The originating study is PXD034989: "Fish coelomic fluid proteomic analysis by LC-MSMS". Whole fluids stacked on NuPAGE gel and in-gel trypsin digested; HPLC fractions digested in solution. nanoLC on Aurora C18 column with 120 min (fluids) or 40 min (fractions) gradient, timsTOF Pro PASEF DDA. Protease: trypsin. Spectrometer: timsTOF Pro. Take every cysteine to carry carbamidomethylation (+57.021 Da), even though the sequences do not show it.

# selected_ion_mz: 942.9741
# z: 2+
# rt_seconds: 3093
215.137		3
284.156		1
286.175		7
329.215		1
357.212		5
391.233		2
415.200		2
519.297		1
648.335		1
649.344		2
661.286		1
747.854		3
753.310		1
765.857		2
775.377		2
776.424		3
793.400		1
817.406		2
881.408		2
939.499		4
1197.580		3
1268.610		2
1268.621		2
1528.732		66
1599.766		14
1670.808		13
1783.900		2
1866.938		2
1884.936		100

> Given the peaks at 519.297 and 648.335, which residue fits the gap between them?
Observed 129.038, residue mass 129.043, matched to glutamate (E).

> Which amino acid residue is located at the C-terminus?
Lysine, symbol K.

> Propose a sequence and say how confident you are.
TLAAPYAEEYKEQMIK
Posterior probability: 0.99

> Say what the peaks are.
y3 +MIK at 391.233, y4 +Q at 519.297, y5 +E at 648.335, y6 +K at 776.424, y7 +Y at 939.499, y9 +EE at 1197.580, y10 +A at 1268.621, y12 +PY at 1528.732, y13 +A at 1599.766, y14 +A at 1670.808, y15 +L at 1783.900, b2 +TL at 215.137, b3 +A at 286.175, b4 +A at 357.212, b8 at 817.406, b13 2+ at 747.854, a4 at 329.215, prec at 1884.936, internal PYAEEY at 753.310

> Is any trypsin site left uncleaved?
The chain stayed uncut after K11, which makes 1.

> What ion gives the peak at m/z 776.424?
m/z 776.424 represents y6, namely the last 6 residues (KEQMIK), charge 1+.

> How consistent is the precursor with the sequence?
Theoretical m/z = 942.9742, thus error = -0.1 ppm.